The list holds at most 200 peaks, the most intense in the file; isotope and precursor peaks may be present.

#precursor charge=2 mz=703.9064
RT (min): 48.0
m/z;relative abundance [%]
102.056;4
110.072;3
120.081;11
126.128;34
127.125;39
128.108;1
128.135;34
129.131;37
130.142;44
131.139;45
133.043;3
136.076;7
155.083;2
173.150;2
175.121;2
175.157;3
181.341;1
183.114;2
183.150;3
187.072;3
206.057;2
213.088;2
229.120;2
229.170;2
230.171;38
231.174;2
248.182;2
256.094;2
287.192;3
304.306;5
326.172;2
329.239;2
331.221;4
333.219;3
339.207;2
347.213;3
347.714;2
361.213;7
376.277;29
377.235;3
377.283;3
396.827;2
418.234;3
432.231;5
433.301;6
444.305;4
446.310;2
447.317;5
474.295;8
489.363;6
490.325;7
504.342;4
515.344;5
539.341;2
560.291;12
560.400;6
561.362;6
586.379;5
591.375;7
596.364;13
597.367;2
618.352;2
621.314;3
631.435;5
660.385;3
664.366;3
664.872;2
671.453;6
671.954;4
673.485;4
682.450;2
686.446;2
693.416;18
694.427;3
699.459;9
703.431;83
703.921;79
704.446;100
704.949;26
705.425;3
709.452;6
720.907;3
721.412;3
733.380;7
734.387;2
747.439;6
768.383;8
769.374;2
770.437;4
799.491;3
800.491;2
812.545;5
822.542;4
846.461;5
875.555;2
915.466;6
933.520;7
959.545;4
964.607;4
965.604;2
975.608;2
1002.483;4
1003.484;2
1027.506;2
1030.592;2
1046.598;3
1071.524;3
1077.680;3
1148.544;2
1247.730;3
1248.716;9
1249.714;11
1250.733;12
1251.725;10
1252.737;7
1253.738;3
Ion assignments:
  376.277 y1 +K[TMT6plex]
  490.325 y2 +N
  561.362 y3 +A
  747.439 y4 +W
  933.520 y5 +W
  1046.598 y6 +I
  361.213 b1 +[TMT6plex]-M
  474.295 b2 +I
  660.385 b3 +W
  846.461 b4 +W
  333.219 a1
  446.310 a2
  230.171 tag ion
  126.128 reporter ion
  127.125 reporter ion
  128.135 reporter ion
  129.131 reporter ion
  130.142 reporter ion
  131.139 reporter ion
  231.174 tag ion isotope
  377.283 y1 isotope
Sequence: [TMT6plex]-MIWWANK[TMT6plex]
Assignment confidence: very high
Also possible: none
PTMs: a TMT 6/10/11-plex tag on the N-terminus and a TMT 6/10/11-plex tag on K7 | Chemical formula: C62[13C]8H105N13[15N]2O13S | Calculated mass: 1405.7946 Da | Error: +2.6 ppm | Share of listed intensity explained: 35% | Cleavages seen: 6 of 6 | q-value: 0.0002 | Observed mass: 1405.798 Da
Looks chimeric with: [TMT6plex]-TIAALIYGK[TMT6plex], charge 2, m/z 704.45; its peaks: y2 433.301, b2 444.305, b3 515.344, b4 586.379, y3 596.364, y4 709.452, b6 812.545, y7 964.607, b7 975.608

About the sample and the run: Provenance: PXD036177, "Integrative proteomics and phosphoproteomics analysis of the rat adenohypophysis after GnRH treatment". Sample from Rattus norvegicus. Sample details: material: adenohypophysis; multiplexed conditions: negative control and GnRH (gonadorelin) treated. enzyme=trypsin. Instrument: Q Exactive HF; fragmentation: HCD.